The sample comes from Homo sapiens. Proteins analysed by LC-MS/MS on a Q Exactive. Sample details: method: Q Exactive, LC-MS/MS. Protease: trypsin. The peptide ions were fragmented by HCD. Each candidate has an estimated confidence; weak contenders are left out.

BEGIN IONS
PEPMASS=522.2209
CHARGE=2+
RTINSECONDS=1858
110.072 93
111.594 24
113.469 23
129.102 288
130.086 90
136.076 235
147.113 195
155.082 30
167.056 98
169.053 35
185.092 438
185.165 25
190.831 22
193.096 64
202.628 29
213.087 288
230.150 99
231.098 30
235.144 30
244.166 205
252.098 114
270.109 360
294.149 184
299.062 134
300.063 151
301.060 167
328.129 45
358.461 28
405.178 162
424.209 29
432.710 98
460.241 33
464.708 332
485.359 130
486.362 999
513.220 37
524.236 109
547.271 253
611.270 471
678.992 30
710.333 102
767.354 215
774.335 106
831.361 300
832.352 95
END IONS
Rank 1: DPGYSTEM(ox)K - very high, 99%
PTMs: oxidation on M8; Molecular formula: C43H66N10O18S; Intensity explained: 65%; From protein: Mitochondrial enolase superfamily member 1 (ENOSF1, Q7L5Y1); Observed mass: 1042.427 Da; Stretches of unproven order: T6-E7
Peak labels:
m/z 129.102: y1-H2O
m/z 130.086: y1-NH3
m/z 136.076: imm Y
m/z 147.113: y1
m/z 155.082: internal PG
m/z 185.092: a2
m/z 213.087: b2
m/z 230.150: y2-CH4SO
m/z 231.098: internal TE
m/z 252.098: b3-H2O
m/z 270.109: b3
m/z 294.149: y2
m/z 405.178: y3-H2O
m/z 432.710: y8-CH4SO++
m/z 460.241: y4-CH4SO
m/z 464.708: y8++
m/z 513.220: p-H2O++
m/z 524.236: y4
m/z 547.271: y5-CH4SO
m/z 611.270: y5
m/z 710.333: y6-CH4SO
m/z 767.354: y7-CH4SO
m/z 774.335: y6
m/z 831.361: y7